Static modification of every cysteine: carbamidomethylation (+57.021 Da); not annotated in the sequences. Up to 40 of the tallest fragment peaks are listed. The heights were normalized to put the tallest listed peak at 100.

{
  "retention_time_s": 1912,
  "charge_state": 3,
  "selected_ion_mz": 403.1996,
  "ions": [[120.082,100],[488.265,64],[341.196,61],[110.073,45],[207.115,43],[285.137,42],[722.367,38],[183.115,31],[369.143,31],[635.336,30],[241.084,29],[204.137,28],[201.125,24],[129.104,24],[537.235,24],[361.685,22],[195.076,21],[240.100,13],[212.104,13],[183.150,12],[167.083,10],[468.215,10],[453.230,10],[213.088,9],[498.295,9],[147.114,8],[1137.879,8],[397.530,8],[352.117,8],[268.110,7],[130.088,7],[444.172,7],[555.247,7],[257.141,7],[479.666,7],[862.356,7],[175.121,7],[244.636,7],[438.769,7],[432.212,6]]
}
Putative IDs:
- QEEVSFFHGK	99%
Share of listed intensity explained: 67% | Bonds covered: 6 of 9 | Species: Homo sapiens
Fragment annotation:
mz,ion
120.08,immonium F
488.27,y_4
341.20,y_3
110.07,immonium H
285.14,int(FH)
722.37,y_6
369.14,b_3-H2O
635.34,y_5
241.08,b_2-NH3
204.14,y_2
129.10,y_1-H2O
361.69,y_6++
240.10,b_2-H2O
468.22,b_4-H2O
147.11,y_1
130.09,y_1-NH3
555.25,b_5-H2O
257.14,int(FH-CO)
244.64,y_4++

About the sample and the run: Species: Homo sapiens. Protease: trypsin. The data were collected using HCD fragmentation.